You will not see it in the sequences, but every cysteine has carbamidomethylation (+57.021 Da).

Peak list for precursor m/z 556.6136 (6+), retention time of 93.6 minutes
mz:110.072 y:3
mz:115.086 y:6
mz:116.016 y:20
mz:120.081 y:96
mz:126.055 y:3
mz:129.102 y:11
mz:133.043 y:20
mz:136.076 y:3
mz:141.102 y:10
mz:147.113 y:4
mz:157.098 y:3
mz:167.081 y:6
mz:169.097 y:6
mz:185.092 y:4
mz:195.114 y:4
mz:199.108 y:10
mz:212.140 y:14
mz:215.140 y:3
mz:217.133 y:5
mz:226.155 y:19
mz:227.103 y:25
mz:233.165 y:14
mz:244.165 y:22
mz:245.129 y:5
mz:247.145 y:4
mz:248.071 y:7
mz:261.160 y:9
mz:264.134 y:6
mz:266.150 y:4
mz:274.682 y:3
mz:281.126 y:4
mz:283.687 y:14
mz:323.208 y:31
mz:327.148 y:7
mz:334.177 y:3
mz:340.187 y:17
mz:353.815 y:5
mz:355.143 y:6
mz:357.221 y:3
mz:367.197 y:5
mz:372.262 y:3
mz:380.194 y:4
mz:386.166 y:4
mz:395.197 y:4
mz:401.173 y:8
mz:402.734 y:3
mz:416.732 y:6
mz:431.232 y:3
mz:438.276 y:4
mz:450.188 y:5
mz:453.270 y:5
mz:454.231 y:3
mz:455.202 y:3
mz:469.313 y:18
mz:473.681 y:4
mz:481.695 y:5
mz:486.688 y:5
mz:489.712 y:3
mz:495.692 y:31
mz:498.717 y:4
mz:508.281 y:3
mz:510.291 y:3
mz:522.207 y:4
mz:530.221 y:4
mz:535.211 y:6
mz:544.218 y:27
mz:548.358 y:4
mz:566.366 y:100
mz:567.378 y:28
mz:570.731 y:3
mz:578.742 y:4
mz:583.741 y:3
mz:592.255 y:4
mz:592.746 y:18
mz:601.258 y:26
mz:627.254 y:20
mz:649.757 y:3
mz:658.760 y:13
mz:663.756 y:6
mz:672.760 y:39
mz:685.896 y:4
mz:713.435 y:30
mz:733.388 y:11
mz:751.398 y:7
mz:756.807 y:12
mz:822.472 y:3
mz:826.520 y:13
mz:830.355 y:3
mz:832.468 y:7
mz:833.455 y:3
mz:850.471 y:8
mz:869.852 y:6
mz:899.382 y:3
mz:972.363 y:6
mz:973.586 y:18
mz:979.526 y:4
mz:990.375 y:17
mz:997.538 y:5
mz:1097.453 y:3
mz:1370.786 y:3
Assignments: 110.072 -> immonium H | 120.081 -> immonium F | 129.102 -> y1-18 | 133.043 -> immonium C(cam) | 141.102 -> int. PA-28 | 147.113 -> y1 | 157.098 -> int. PS-28 | 167.081 -> int. PS-18 | 169.097 -> int. PA | 185.092 -> int. PS | 195.114 -> int. PP | 199.108 -> int. PE-28 | 217.133 -> int. FP-28 | 226.155 -> y2-18 | 227.103 -> int. PE | 233.165 -> int. FL-28 | 244.165 -> y2 | 245.129 -> int. FP | 247.145 -> int. VF | 248.071 -> b2 | 261.160 -> int. FL | 266.150 -> int. PAP | 283.687 -> y5^2 | 323.208 -> int. PPK | 334.177 -> int. SVF | 340.187 -> int. PEL | 355.143 -> int. CPP | 357.221 -> y6^2 | 372.262 -> y3 | 431.232 -> int. PSVF | 453.270 -> int. PELL | 469.313 -> y4 | 486.688 -> b8-18^2 | 495.692 -> b8^2 | 508.281 -> int. PAPEL | 510.291 -> int. PELLG | 535.211 -> b9-18^2 | 544.218 -> b9^2 | 566.366 -> y5 | 583.741 -> b10-18^2 | 592.746 -> b10^2 | 663.756 -> b11-18^2 | 672.760 -> b11^2 | 685.896 -> y13^2 | 713.435 -> y6 | 756.807 -> b13^2 | 826.520 -> y7 | 830.355 -> b7 | 869.852 -> b15^2 | 972.363 -> b8-18 | 973.586 -> y8 | 990.375 -> b8 | 1370.786 -> y13
Proposed sequence: SCDKTHTCPPCPAPELLGGPSVFLFPPKPK
P(correct): 0.99
Precursor error: +0.9 ppm
Matched intensity: 71%
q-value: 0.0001
Residues the ladder does not order: S1-C2, D3-T7, P12-A13, P14-E15, G18-V22

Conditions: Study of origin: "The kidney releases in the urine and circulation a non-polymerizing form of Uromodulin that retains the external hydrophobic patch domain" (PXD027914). Sample source (organism): Homo sapiens. Conditions of this sample: material: urine; method: Orbitrap Exploris 480, FAIMS 3 compensation voltages, 180 min gradient. Proteolysis was carried out with trypsin. Fragmented by HCD.